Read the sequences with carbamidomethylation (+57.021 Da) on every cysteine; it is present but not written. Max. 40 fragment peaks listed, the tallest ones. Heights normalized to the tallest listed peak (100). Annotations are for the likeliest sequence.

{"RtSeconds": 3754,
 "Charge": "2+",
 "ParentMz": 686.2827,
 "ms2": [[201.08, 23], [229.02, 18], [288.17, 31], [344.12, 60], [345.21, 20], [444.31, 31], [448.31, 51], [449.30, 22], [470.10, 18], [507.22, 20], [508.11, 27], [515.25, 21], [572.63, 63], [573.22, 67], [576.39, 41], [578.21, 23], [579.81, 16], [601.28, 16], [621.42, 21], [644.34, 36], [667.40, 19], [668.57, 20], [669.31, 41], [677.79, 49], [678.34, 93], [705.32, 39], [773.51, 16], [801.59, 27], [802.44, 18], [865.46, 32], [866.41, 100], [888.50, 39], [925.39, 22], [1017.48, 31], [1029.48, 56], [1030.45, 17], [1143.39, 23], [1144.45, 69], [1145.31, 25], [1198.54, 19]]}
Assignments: 201.08 a(2), 229.02 b(2), 288.17 y(2), 344.12 b(3), 448.31 y(3), 507.22 b(4), 572.63 y(8)++, 576.39 y(4), 667.40 b(5), 705.32 y(5), 865.46 y(6), 1143.39 y(8)
Likeliest peptide: DIDYCEQCLR
Estimated confidence: high, 99%
Also possible: none found
Modified residues: only the fixed ones; Formula: C55H86N16O21S2; Monoisotopic mass: 1370.5595 Da; Error: -6.3 ppm; Share of listed intensity explained: 30%; Bond coverage: 7 of 9; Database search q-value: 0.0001; Observed mass: 1370.551 Da

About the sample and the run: Sample species: Prymnesium parvum. The sample: strain: 12B1; material: lyophilized cell pellet; extract: tryptic peptides (urea/SDS lysate). enzyme=trypsin. Fragmentation was carried out by CID, with Orbitrap Fusion as the instrument. Fragment tolerance: 0.5 m/z.